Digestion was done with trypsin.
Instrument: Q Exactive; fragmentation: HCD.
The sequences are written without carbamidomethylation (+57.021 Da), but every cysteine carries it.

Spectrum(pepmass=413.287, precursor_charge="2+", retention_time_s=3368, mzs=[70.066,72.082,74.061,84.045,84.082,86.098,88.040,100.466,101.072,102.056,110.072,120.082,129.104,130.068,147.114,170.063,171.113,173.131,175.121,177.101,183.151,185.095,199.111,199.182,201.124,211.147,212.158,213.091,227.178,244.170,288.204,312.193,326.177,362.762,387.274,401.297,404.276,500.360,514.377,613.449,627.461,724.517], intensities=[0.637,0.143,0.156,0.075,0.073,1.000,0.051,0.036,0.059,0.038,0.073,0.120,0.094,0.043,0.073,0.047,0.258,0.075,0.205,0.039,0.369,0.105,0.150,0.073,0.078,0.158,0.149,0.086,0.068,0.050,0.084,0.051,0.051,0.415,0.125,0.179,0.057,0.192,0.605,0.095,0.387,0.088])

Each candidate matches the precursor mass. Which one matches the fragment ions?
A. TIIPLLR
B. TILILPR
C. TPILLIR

C, peptide TPILLIR.

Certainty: very high, 98%
Peak annotations:
175.12,y1
288.20,y2
401.30,y3
514.38,y4
627.46,y5
724.52,y6
362.76,y6^2
199.11,b2
312.19,b3
74.06,a1
171.11,a2
404.28,p-18^2
183.15,int. PI-28
199.18,int. IL-28
211.15,int. PI
227.18,int. IL
70.07,imm P
86.10,imm L/I